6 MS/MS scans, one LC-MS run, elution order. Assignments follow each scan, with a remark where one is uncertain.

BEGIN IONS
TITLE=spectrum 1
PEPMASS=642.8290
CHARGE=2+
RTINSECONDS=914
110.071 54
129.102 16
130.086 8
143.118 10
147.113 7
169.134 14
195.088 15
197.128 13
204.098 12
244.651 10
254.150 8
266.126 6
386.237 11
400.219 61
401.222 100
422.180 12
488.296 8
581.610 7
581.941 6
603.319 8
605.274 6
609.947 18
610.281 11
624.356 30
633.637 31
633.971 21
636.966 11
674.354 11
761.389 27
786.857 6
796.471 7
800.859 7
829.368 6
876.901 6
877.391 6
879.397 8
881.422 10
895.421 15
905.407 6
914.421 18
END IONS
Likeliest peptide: SGGTDAAALHLSGK [toss-up]
Labelled peaks:
- imm. H, 110.071
- y1-18, 129.102
- y4-18, 386.237
- b10, 881.422
- y1-17, 130.086
- y1, 147.113
- y8, 796.471

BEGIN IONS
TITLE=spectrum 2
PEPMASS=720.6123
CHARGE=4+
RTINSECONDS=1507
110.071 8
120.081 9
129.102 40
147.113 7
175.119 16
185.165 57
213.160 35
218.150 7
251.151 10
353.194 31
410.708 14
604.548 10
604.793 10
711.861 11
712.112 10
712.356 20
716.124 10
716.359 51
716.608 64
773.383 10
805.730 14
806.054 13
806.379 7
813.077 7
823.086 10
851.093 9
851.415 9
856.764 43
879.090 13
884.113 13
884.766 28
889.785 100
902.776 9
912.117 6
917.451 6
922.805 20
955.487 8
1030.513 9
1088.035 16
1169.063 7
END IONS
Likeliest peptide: KVTDMLRQENLYRPAEDDACLSRR [toss-up]
Labelled peaks:
- precursor-17^4 M+1, 716.608
- precursor-17^4, 716.359
- y6^2, 353.194
- y22^3, 884.766
- y1, 175.119
- b18^2, 1088.035
- y7^2, 410.708
- b17^2, 1030.513
- y21^3, 851.093
- b8-17, 955.487

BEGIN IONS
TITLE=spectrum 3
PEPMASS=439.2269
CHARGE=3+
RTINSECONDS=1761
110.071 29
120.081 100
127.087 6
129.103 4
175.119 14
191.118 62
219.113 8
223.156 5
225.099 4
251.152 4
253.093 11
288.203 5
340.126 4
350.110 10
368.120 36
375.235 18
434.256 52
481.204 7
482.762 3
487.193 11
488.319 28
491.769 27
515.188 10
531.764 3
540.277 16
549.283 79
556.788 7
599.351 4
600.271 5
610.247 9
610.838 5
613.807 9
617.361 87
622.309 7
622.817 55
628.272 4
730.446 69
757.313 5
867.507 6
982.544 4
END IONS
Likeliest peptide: AFDDHIELSLR [near certain]
Mods: none
From protein: Ribosomal RNA small subunit methyltransferase H (rsmH, B2UPL0)
Protein's organism: Akkermansia muciniphila
Labelled peaks:
- imm. F, 120.081
- y5, 617.361
- y9^2, 549.283
- y6, 730.446
- a2, 191.118
- y10^2, 622.817
- y7^2, 434.256
- internal-DDH, 368.120
- imm. H, 110.071
- y4, 488.319
- y8^2, 491.769
- y3, 375.235
- y9-18^2, 540.277
- y1, 175.119
- internal-DH, 253.093
- internal-FDDH, 515.188
- y10-18^2, 613.807
- b2, 219.113
- internal-DDHI, 481.204
- y7, 867.507
- y2, 288.203
- internal-HI-28, 223.156
- y5-18, 599.351
- internal-DH-28, 225.099
- internal-HI, 251.152
- y8-18^2, 482.762

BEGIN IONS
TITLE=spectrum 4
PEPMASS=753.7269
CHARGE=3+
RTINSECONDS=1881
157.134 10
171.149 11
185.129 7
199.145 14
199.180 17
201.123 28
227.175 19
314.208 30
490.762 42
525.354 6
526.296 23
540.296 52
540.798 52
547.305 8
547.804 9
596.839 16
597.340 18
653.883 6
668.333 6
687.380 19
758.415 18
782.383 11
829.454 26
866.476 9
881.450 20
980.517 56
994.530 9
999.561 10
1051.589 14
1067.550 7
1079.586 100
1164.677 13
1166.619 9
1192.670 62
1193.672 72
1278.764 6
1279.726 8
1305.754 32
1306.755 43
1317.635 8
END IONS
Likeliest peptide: AIINRMGFNNEGIAAGVENIR [very likely]
Mods: none
From protein: Dihydroorotate dehydrogenase (quinone) (pyrD, B2UNA2)
Protein's organism: Akkermansia muciniphila
Labelled peaks:
- y8, 829.454
- y6, 687.380
- y7, 758.415
- y10, 999.561
- a2, 157.134
- b12, 1317.635
- b2, 185.129

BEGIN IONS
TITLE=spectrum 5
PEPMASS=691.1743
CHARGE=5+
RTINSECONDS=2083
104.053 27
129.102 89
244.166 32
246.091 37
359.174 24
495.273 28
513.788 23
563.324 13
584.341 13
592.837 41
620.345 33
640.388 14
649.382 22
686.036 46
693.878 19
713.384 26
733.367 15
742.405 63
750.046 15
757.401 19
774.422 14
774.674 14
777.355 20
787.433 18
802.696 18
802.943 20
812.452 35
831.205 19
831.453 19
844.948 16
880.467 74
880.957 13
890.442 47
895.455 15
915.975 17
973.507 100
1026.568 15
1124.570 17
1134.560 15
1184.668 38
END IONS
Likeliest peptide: MNIINKIEQEQLKADVTPFNVGDTIKVHTR [very likely]
Mods: none
From protein: Large ribosomal subunit protein bL19 (rplS, B2UM93)
Protein's organism: Akkermansia muciniphila
Labelled peaks:
- y13^2, 742.405
- b2, 246.091
- y11^2, 620.345
- y13^3, 495.273
- imm. M, 104.053
- b3, 359.174
- y9^2, 513.788
- y12^2, 693.878
- y9, 1026.568
- y5, 640.388
- y10^2, 563.324
Another precursor seems to contribute: KWADFEIPFKVEAAPTPK, 3+, precursor 692.04. Ions: y2 244.166, y6 584.341, y7 713.384, b6 777.355, y8 812.452, b7 890.442, b9 1134.560, y11 1184.668

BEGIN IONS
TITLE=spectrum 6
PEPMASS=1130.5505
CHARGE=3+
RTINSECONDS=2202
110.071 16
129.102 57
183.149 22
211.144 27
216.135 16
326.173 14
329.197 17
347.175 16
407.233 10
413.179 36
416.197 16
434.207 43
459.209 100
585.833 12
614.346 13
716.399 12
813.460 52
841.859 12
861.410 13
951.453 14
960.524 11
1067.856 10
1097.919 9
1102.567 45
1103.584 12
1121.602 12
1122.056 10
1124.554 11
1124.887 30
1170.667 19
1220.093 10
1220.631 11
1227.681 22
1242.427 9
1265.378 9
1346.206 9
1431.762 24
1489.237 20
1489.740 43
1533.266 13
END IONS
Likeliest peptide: STHSPEQALGACGEQADYIGFGPLFPTGTKPGR [very likely]
Mods: none
From protein: Thiamine-phosphate synthase (thiE, B2UNA3)
Protein's organism: Akkermansia muciniphila
Labelled peaks:
- y8, 813.460
- y29^2 M+1, 1489.740
- b4, 413.179
- precursor-17^3, 1124.887
- y14, 1431.762
- y12, 1227.681
- y29^2, 1489.237
- y11, 1170.667
- y3, 329.197
- imm. H, 110.071
- b9, 951.453
- y12^2, 614.346
- b17^2, 841.859
- y7, 716.399
- y11^2, 585.833
- precursor-18^3, 1124.554
- y9, 960.524
- y8^2, 407.233
- y24^2, 1220.093
- y31^3, 1067.856

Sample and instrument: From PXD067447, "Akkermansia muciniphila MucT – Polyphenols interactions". The specimen is from Akkermansia muciniphila ATCC BAA-835. Sample conditions: strain: MucT (ATCC BAA-835); material: cells; medium: basal medium; treatment: vehicle control; time: 21 h. enzyme=trypsin. Mass spectrometer: Orbitrap Exploris 480. Fragmentation method: HCD.